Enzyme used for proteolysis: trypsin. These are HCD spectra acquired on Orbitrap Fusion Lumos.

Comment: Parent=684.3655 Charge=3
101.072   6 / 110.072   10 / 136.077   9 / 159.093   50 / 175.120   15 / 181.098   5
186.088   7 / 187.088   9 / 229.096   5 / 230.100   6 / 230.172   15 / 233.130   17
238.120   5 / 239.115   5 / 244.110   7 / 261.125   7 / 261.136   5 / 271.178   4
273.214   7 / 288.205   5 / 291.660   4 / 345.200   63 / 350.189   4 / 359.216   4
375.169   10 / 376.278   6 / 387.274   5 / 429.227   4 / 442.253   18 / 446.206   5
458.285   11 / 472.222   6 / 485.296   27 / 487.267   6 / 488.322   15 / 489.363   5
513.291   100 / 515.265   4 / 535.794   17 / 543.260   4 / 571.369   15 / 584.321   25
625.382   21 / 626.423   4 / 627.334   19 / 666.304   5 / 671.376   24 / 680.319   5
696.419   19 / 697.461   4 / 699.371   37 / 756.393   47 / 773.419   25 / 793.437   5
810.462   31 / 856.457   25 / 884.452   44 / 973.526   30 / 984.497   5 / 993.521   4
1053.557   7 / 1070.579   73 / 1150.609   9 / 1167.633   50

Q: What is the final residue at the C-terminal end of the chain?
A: Arginine (R).

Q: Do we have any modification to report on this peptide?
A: Yes, record a TMT 6/10/11-plex tag on the N-terminus.

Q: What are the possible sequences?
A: [+229.1629]-DPAWGQPPYNAHTVLR (prob. 0.99)

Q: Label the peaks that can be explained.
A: Imm-Q at 101.072 | Imm-H at 110.072 | Imm-Y at 136.077 | Imm-W at 159.093 | y1 at 175.120 | GQ internal at 186.088 | whole tag at 230.172 | PY-28 internal at 233.130 | HT internal at 239.115 | WG internal at 244.110 | PY internal at 261.125 | y2-17 at 271.178 | y2 at 288.205 | b1 at 345.200 | PYN internal at 375.169 | y3 at 387.274 | b2 at 442.253 | PYNA internal at 446.206 | PPYN internal at 472.222 | a3 at 485.296 | y8(2+) at 487.267 | y4 at 488.322 | b3 at 513.291 | y9(2+) at 535.794 | PPYNA internal at 543.260 | y10(2+) at 584.321 | y5 at 625.382 | a4 at 671.376 | PPYNAH internal at 680.319 | y6 at 696.419 | b4 at 699.371 | b5 at 756.393 | y7-17 at 793.437 | y7 at 810.462 | a6 at 856.457 | b6 at 884.452 | y8 at 973.526 | y9-17 at 1053.557 | y9 at 1070.579 | y10-17 at 1150.609 | y10 at 1167.633